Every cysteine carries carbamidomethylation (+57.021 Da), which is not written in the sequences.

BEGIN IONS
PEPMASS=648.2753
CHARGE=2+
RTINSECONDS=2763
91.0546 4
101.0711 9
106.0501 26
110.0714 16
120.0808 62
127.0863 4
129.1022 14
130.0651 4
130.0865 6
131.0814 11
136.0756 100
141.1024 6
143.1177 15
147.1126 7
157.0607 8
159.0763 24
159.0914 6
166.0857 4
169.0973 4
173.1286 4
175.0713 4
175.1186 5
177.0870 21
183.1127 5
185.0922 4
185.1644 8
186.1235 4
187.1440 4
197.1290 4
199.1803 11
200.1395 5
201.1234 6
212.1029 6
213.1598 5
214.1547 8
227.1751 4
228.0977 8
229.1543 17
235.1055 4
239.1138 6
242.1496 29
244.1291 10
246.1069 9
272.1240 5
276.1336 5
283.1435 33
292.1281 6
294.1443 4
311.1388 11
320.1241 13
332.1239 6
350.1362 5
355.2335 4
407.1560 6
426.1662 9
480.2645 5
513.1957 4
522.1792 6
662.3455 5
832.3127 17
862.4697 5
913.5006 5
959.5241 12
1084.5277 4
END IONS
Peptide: YFDSFGDLSSAS (confident)
PTMs: none
Formula: C58H78N12O22
Theoretical neutral mass: 1294.5354 Da
Intensity explained: 55%
Termini: one end was not made by the enzyme
Order not fixed by the main ion series: Y1-F2, F5-D7, L8-S10
Peak annotations:
* 106.0501 = y1 +S
* 177.0870 = y2 +A
* 311.1388 = b2 +YF
* 426.1662 = b3 +D
* 513.1957 = b4 +S
* 832.3127 = b7 +FGD
* 159.0763 = y2-H2O
* 246.1069 = y3-H2O
* 283.1435 = a2
* 157.0607 = int(SS-H2O)
* 173.1286 = int(LS-CO)
* 175.0713 = int(SS)
* 183.1127 = int(LS-H2O)
* 201.1234 = int(LS)
* 235.1055 = int(SF)
* 292.1281 = int(SFG)
* 320.1241 = int(FGD)
* 332.1239 = int(FDS-H2O)
* 350.1362 = int(FDS)
* 407.1560 = int(DSFG)
* 120.0808 = immonium F
* 136.0756 = immonium Y

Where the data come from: Sample conditions: material: lung. The peptides result from digestion with trypsin. Note that fragmentation was by HCD.